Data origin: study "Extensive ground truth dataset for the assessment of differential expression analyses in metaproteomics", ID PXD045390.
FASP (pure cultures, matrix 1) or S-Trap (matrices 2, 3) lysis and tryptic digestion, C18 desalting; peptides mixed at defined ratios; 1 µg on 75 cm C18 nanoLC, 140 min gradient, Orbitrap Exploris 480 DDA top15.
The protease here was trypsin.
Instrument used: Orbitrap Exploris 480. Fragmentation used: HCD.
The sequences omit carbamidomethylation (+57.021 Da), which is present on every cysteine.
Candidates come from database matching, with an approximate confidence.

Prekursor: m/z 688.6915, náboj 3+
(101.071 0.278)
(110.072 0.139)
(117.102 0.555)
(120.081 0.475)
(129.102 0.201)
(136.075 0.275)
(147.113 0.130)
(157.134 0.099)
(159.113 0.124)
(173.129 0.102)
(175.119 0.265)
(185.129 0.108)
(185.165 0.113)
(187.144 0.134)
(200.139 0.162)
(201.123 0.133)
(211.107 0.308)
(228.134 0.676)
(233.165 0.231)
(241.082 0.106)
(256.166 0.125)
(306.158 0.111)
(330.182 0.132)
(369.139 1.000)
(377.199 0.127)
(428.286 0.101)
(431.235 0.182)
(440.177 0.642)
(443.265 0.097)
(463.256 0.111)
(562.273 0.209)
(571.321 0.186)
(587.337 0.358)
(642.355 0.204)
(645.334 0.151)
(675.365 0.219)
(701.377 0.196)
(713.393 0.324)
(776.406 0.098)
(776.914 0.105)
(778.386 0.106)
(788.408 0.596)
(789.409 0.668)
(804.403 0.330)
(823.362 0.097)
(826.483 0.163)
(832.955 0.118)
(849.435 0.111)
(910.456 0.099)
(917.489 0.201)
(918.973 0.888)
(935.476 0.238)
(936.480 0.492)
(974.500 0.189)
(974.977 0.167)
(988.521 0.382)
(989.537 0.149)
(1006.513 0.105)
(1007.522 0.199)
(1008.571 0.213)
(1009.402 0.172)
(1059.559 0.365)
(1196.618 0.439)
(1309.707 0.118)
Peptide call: VQGDLNQIHAAIELMANAR, toss-up or VQGDINQIHAAIELMANAR, toss-up
Precursor neutral mass: 2063.053 Da
Fragment assignments under the best match:
- y17^2, 918.973
- b2, 228.134
- b18-18^2, 936.480
- y11, 1196.618
- y9, 988.521
- y10, 1059.559
- y7, 804.403
- b2-17, 211.107
- immonium Q, 101.071
- y1, 175.119
- y6, 675.365
- y5, 562.273
- y8, 917.489
- y4, 431.235
- a2, 200.139
- immonium H, 110.072
- AAI internal, 256.166
- y15^2, 832.955
- y12, 1309.707
- y14^2 13C, 776.914
- y17-17^2, 910.456
- y14^2, 776.406